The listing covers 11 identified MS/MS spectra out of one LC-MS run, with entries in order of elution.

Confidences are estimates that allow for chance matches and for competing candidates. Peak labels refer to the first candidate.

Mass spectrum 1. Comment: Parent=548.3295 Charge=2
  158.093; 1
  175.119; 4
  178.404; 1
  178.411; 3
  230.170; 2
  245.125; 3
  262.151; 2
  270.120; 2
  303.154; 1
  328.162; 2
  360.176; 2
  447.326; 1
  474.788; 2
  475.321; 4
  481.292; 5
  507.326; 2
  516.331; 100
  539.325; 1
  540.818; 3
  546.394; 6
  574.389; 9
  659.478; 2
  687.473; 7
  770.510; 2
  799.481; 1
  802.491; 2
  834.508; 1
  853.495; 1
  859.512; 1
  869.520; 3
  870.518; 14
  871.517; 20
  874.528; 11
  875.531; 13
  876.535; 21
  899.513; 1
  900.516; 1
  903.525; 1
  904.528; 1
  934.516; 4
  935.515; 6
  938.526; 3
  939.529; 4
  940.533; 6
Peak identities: 516.331 [p-CH4SO²⁺]; 574.389 [b(3)]; 687.473 [b(4)]; 546.394 [a(3)]; 175.119 [y(1)]; 475.321 [b(2)]; 245.125 [y(2)-NH3]; 262.151 [y(2)]; 659.478 [a(4)]; 770.510 [b(5)-CH4SO]; 904.528 [b(6)-H2O 13C]; 158.093 [y(1)-NH3]; 903.525 [b(6)-H2O]; 539.325 [p-H2O²⁺]; 834.508 [b(5)]; 447.326 [a(2)]
Peptide candidates:
1. [TMTpro]-GLVLM[Oxidation]SR	0.90
Modified residues: a TMTpro tag on the N-terminus and oxidation on M5 | Precursor error: +0.2 ppm

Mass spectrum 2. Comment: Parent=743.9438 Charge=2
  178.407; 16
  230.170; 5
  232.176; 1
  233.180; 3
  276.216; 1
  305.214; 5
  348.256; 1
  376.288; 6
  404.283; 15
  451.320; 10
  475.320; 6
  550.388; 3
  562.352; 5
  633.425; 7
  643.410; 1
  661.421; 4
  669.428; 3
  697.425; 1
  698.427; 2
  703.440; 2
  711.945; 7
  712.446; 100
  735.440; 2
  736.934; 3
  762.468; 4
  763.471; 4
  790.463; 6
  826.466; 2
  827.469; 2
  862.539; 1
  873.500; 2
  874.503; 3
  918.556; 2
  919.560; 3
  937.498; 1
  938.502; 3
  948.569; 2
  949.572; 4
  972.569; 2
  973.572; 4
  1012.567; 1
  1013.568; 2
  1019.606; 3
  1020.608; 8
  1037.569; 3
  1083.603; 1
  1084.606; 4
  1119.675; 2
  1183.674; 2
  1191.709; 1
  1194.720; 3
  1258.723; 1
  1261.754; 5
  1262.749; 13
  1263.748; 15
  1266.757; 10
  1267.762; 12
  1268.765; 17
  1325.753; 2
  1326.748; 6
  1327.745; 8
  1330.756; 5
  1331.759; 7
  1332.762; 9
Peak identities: 404.283 [b(1)]; 451.320 [y(1)]; 711.945 [p-CH4SO²⁺]; 633.425 [a(4)]; 376.288 [a(1)]; 790.463 [b(5)]; 475.320 [b(2)]; 562.352 [b(3)]; 305.214 [whole tag]; 661.421 [b(4)]; 762.468 [a(5)]; 1019.606 [y(7)-CH4SO]; 550.388 [y(2)]; 873.500 [b(6)-CH4SO]; 948.569 [y(6)-CH4SO]; 972.569 [b(7)-CH4SO]; 826.466 [y(4)]; 937.498 [b(6)]; 643.410 [b(4)-H2O]; 1083.603 [y(7)]; 697.425 [y(3)]; 1012.567 [y(6)]
Peptide candidates:
1. [TMTpro]-VASVEM[Oxidation]VK[TMTpro]	0.99
Modified residues: a TMTpro tag on the N-terminus, oxidation on M6 and a TMTpro tag on K8 | Precursor error: +0.6 ppm

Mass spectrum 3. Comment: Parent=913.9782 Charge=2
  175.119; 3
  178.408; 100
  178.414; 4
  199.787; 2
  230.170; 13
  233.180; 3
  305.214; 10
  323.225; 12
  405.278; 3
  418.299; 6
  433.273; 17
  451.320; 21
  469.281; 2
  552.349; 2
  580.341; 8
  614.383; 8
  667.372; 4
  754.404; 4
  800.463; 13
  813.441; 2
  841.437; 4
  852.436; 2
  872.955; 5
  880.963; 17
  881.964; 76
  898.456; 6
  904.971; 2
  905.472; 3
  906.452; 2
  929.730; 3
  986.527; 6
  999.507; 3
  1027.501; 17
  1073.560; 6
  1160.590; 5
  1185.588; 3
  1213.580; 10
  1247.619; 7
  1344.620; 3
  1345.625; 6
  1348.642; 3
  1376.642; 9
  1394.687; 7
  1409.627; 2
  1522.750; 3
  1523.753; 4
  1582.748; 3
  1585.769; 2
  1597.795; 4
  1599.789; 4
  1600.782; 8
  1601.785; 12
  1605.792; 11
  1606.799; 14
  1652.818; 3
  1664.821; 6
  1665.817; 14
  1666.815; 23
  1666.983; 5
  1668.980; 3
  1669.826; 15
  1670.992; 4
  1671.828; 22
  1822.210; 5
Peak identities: 451.320 [y(1)]; 1027.501 [b(7)]; 433.273 [b(1)]; 800.463 [y(3)]; 305.214 [whole tag]; 1213.580 [b(8)]; 1376.642 [b(9)]; 580.341 [b(2)]; 614.383 [y(2)]; 1394.687 [y(9)]; 1247.619 [y(8)]; 986.527 [y(5)]; 1073.560 [y(6)]; 898.456 [b(6)]; 1160.590 [y(7)]; 667.372 [b(3)]; 754.404 [b(4)]; 841.437 [b(5)]; 905.472 [p-NH3²⁺]; 1348.642 [a(9)]; 405.278 [a(1)]; 1185.588 [a(8)]; 999.507 [a(7)]; 904.971 [p-H2O²⁺]; 552.349 [a(2)]; 813.441 [a(5)]
Peptide candidates:
1. [TMTpro]-QFSSSGEWYK[TMTpro]	0.99
Modified residues: a TMTpro tag on the N-terminus and a TMTpro tag on K10 | Precursor error: -4.2 ppm

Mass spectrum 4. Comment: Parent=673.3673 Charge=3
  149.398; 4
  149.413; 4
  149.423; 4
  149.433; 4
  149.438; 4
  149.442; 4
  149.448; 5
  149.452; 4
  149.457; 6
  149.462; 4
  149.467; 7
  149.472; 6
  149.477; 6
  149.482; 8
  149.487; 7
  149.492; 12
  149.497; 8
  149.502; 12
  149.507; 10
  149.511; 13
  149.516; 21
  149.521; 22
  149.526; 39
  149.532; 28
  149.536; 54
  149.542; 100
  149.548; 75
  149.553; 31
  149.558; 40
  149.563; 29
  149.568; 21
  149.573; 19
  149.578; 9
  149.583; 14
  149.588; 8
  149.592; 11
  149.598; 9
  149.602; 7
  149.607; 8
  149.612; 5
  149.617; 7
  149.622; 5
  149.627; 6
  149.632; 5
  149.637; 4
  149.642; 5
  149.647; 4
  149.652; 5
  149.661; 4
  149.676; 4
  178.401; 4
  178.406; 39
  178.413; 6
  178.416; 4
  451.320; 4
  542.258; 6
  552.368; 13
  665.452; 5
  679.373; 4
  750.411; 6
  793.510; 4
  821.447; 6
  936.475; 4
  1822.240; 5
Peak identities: 552.368 [y(2)]; 750.411 [b(4)]; 821.447 [b(5)]; 665.452 [y(3)]; 936.475 [b(6)]; 679.373 [b(3)]; 793.510 [y(4)]; 451.320 [y(1)]
Peptide candidates:
1. [TMTpro]-SWTAADM[Oxidation]AAQITK[TMTpro]	0.90
Modified residues: a TMTpro tag on the N-terminus, oxidation on M7 and a TMTpro tag on K13 | Precursor error: +0.1 ppm

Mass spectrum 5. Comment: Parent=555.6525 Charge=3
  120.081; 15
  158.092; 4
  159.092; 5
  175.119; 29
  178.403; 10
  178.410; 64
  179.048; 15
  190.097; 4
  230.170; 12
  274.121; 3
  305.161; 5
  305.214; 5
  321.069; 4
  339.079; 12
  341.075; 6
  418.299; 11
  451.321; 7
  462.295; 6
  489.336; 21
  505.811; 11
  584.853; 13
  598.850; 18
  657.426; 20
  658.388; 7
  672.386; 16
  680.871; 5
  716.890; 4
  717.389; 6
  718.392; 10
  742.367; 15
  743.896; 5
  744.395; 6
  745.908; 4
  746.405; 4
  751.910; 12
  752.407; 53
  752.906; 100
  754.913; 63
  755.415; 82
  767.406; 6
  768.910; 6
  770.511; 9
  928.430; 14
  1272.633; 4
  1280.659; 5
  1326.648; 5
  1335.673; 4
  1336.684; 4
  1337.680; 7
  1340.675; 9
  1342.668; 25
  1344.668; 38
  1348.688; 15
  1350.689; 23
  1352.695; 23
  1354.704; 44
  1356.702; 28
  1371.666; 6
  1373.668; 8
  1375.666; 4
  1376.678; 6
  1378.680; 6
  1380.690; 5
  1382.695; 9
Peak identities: 175.119 [y(1)]; 598.850 [b(5)²⁺]; 672.386 [b(6)²⁺]; 120.081 [F immonium]; 742.367 [y(5)]; 928.430 [y(7)]; 505.811 [b(4)²⁺]; 462.295 [b(3)²⁺]; 159.092 [W immonium]; 305.161 [y(2)-NH3]; 305.214 [whole tag]; 158.092 [y(1)-NH3]
Peptide candidates:
1. [TMTpro]-K[TMTpro]GESWFFR	0.90
Modified residues: a TMTpro tag on the N-terminus and a TMTpro tag on K1 | Precursor error: +1.5 ppm

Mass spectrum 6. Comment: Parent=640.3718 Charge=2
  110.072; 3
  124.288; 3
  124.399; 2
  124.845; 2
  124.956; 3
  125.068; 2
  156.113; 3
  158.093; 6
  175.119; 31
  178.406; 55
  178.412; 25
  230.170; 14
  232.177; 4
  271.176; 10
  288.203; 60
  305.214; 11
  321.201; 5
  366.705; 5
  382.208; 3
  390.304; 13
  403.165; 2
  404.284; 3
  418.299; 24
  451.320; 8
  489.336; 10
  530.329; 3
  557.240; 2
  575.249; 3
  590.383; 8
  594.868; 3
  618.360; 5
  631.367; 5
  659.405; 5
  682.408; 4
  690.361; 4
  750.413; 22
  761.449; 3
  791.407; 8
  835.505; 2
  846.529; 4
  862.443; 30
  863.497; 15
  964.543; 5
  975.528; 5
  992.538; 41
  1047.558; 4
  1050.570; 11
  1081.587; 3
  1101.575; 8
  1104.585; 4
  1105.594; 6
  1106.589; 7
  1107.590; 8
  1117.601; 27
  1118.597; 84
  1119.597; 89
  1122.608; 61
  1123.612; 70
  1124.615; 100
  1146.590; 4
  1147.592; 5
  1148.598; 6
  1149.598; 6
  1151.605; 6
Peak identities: 288.203 [y(2)]; 992.538 [b(6)]; 175.119 [y(1)]; 862.443 [y(7)]; 418.299 [b(1)]; 750.413 [b(4)]; 863.497 [b(5)]; 390.304 [a(1)]; 305.214 [whole tag]; 489.336 [b(2)]; 271.176 [y(2)-NH3]; 590.383 [b(3)]; 791.407 [y(6)]; 158.093 [y(1)-NH3]; 964.543 [a(6)]; 631.367 [p-H2O²⁺]; 690.361 [y(5)]; 530.329 [y(4)]; 835.505 [a(5)]; 403.165 [internal C[Carbamidomethyl]LE]
Peptide candidates:
1. [TMTpro]-IATC[Carbamidomethyl]LELR	0.99
Modified residues: a TMTpro tag on the N-terminus and carbamidomethylation on C4 | Precursor error: -0.0 ppm

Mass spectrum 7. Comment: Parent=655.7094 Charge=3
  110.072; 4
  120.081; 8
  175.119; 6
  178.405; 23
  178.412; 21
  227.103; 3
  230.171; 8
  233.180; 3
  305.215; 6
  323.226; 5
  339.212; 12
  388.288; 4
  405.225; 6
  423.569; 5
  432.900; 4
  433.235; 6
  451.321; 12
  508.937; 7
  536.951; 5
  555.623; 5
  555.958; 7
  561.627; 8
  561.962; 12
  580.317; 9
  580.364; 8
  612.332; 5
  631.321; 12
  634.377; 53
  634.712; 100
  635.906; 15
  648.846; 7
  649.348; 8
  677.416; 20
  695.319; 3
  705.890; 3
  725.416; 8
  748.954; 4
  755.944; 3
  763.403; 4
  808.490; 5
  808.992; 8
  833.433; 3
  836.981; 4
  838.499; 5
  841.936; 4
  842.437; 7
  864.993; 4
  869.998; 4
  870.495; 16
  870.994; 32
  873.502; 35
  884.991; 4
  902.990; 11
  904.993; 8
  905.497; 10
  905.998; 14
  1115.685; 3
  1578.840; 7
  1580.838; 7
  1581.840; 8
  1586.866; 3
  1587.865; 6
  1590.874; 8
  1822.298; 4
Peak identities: 634.712 [p-CH4SO³⁺ 13C]; 634.377 [p-CH4SO³⁺]; 635.906 [b(6)²⁺]; 631.321 [y(5)-CH4SO]; 120.081 [F immonium]; 725.416 [b(4)]; 305.215 [whole tag]; 175.119 [y(1)]; 405.225 [y(3)-CH4SO]; 612.332 [b(3)]; 838.499 [b(5)]; 748.954 [b(8)²⁺]; 695.319 [y(5)]
Peptide candidates:
1. [TMTpro]-SGYLLK[TMTpro]PEFM[Oxidation]R	0.90
Modified residues: a TMTpro tag on the N-terminus, a TMTpro tag on K6 and oxidation on M10 | Precursor error: +0.7 ppm

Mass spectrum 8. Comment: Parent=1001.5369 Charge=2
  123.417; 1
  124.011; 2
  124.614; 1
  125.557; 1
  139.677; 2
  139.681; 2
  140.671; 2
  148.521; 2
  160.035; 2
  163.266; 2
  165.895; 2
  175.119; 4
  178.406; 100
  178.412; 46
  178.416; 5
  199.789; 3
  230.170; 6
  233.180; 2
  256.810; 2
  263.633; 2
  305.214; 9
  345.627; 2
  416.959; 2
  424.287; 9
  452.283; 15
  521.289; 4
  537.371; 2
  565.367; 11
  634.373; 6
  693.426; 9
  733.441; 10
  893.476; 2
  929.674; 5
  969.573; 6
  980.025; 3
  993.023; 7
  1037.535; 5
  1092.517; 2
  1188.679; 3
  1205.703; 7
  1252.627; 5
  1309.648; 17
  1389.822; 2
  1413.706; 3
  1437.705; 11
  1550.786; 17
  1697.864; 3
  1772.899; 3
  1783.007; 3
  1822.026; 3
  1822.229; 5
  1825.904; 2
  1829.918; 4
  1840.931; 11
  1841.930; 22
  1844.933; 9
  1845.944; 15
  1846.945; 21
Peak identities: 1309.648 [y(14)]; 1550.786 [y(16)]; 452.283 [b(1)]; 1437.705 [y(15)]; 565.367 [b(2)]; 693.426 [b(3)]; 305.214 [whole tag]; 424.287 [a(1)]; 993.023 [p-NH3²⁺]; 1252.627 [y(13)]; 1037.535 [y(10)]; 175.119 [y(1)]; 893.476 [y(8)]; 537.371 [a(2)]
Peptide candidates:
1. [TMTpro]-FLQGGGTGSTGFVSNLR	0.90
Modified residues: a TMTpro tag on the N-terminus | Precursor error: -0.6 ppm

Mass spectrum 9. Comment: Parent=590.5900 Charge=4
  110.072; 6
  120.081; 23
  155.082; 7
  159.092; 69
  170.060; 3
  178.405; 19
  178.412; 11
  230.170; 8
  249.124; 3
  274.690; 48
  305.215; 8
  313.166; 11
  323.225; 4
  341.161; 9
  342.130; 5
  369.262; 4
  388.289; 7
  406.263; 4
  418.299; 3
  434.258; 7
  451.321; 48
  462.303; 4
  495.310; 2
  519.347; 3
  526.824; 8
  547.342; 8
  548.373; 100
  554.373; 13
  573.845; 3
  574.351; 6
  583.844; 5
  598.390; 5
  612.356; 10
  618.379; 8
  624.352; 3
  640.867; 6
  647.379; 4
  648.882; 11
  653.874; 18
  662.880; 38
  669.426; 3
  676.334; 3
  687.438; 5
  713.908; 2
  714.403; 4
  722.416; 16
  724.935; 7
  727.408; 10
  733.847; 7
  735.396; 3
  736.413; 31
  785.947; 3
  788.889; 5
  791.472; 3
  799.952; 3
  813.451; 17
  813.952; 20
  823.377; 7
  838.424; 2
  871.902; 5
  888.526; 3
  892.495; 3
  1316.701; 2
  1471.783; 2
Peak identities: 548.373 [y(2)]; 159.092 [W immonium]; 274.690 [y(2)²⁺]; 451.321 [y(1)]; 662.880 [b(6)²⁺]; 736.413 [b(7)²⁺]; 120.081 [F immonium]; 813.952 [b(9)²⁺ 13C]; 653.874 [b(6)-H2O²⁺]; 813.451 [b(9)²⁺]; 612.356 [b(5)²⁺]; 727.408 [b(7)-H2O²⁺]; 341.161 [internal PGW]; 305.215 [whole tag]; 526.824 [b(3)²⁺]; 155.082 [internal PG]; 583.844 [b(4)²⁺]; 369.262 [b(1)²⁺]; 462.303 [b(2)²⁺]; 791.472 [y(4)]; 888.526 [y(5)]; 249.124 [internal TF]
Peptide candidates:
1. [TMTpro]-K[TMTpro]WENGTFPGWPK[TMTpro]	0.99
Modified residues: a TMTpro tag on the N-terminus, a TMTpro tag on K1 and a TMTpro tag on K12 | Precursor error: +0.1 ppm

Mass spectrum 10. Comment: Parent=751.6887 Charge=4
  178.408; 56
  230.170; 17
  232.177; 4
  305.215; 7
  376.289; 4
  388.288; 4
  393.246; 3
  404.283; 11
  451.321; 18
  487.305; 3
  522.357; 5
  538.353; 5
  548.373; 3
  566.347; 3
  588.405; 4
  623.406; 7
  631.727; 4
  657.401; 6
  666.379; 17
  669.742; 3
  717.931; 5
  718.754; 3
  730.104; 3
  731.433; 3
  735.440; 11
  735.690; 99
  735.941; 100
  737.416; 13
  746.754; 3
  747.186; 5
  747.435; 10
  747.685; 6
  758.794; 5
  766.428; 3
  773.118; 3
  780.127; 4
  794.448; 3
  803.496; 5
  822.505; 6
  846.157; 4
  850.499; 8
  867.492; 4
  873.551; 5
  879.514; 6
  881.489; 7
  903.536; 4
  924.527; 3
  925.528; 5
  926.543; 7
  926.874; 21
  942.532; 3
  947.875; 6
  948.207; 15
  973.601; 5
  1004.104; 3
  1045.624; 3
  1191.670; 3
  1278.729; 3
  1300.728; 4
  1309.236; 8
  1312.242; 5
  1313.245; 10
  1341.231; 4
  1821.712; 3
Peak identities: 735.941 [p-CH4SO⁴⁺ 13C]; 735.690 [p-CH4SO⁴⁺]; 451.321 [y(1)]; 666.379 [b(3)]; 737.416 [b(4)]; 404.283 [b(1)]; 747.435 [p-NH3⁴⁺]; 850.499 [b(5)]; 305.215 [whole tag]; 881.489 [y(5)]; 623.406 [y(3)]; 747.685 [p-NH3⁴⁺ 13C]; 657.401 [y(6)²⁺]; 822.505 [a(5)]; 522.357 [y(2)]; 873.551 [y(7)²⁺]; 747.186 [p-H2O⁴⁺]; 376.289 [a(1)]; 1300.728 [y(14)²⁺]; 780.127 [y(12)³⁺]; 867.492 [y(14)³⁺]; 631.727 [y(8)³⁺]; 718.754 [y(10)³⁺]; 1004.104 [y(9)²⁺]; 794.448 [b(12)³⁺]; 669.742 [y(9)³⁺]
Peptide candidates:
1. [TMTpro]-VFDAIM[Oxidation]NFK[TMTpro]K[TMTpro]EETAK[TMTpro]	0.99
Modified residues: a TMTpro tag on the N-terminus, oxidation on M6, a TMTpro tag on K9, a TMTpro tag on K10 and a TMTpro tag on K15 | Precursor error: -0.0 ppm

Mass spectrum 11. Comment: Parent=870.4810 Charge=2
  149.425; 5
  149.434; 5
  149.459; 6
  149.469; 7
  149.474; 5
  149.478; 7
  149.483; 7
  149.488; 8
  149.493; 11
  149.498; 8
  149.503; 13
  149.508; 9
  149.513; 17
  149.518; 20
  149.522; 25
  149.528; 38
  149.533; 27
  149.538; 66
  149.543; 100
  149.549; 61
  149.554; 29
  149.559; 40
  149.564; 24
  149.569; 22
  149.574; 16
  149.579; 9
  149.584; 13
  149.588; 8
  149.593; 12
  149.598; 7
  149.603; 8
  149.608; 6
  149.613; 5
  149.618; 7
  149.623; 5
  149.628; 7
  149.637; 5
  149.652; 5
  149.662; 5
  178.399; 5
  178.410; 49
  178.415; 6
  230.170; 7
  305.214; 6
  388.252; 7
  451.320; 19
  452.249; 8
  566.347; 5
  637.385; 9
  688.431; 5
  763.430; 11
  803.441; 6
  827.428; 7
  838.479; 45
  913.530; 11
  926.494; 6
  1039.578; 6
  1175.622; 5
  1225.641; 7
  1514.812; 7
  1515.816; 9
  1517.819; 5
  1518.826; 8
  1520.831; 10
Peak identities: 838.479 [p-CH4SO²⁺]; 451.320 [y(1)]; 763.430 [b(4)-CH4SO]; 913.530 [y(5)]; 637.385 [y(3)]; 452.249 [b(1)]; 1225.641 [b(8)-CH4SO]; 827.428 [b(4)]; 1039.578 [b(6)-CH4SO]; 926.494 [b(5)-CH4SO]; 305.214 [whole tag]; 1175.622 [y(7)]; 566.347 [y(2)]
Peptide candidates:
1. [TMTpro]-M[Oxidation]LFDYLADK[TMTpro]	0.90
Modified residues: a TMTpro tag on the N-terminus, oxidation on M1 and a TMTpro tag on K9 | Precursor error: +0.8 ppm

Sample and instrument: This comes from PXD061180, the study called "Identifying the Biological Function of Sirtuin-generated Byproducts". The sample is from Homo sapiens. Recorded for this sample: strain: HCT116; material: cell lysate; extract: soluble fraction after 48-58 °C heat gradient; multiplexed treatments: water control, O-acetyl-ADP-ribose, ADP-ribose, nicotinamide, NAD, AMP (1 mM each). The proteins were cleaved with trypsin. Mass spectrometer Orbitrap Fusion Lumos, fragmentation HCD.